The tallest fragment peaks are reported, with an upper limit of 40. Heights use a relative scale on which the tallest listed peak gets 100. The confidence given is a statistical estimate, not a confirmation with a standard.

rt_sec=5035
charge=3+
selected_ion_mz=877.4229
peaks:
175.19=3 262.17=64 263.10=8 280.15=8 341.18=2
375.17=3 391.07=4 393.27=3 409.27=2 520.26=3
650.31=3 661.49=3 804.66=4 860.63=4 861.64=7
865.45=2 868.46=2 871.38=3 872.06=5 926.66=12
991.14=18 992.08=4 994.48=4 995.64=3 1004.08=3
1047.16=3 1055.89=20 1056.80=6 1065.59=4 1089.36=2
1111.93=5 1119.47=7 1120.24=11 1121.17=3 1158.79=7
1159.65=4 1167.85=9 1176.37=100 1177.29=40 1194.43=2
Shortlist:
1) EKLQEEMLQREEAENTLQSFR with a sodium ion in place of a proton (+21.982 Da) (unlocalised) (prob. 0.90)
From protein: Vimentin (VIM, P08670)
Residues: 187-207
Taxon: Homo sapiens
Measured neutral mass: 2629.247 Da
Ion assignments:
175.19	y1
262.17	b2-H2O
280.15	b2
375.17	b3-H2O
393.27	b3
409.27	y3
520.26	y4-NH3
804.66	y13^2
865.45	y7
926.66	y15^2
991.14	b16^2 or y16^2
994.48	y8
995.64	y8 13C
1055.89	y17^2
1065.59	y9
1119.47	y18^2
1176.37	y19^2
1194.43	y10

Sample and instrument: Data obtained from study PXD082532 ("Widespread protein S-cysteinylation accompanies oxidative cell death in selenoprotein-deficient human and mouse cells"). Species in the dataset: Homo sapiens and Mus musculus. Sample conditions: extract: in-gel tryptic digest. The digesting enzyme was trypsin. Tandem mass spectra were obtained on Orbitrap Fusion Lumos by means of HCD fragmentation. Fragments were measured at unit resolution, so match them within 0.5 m/z.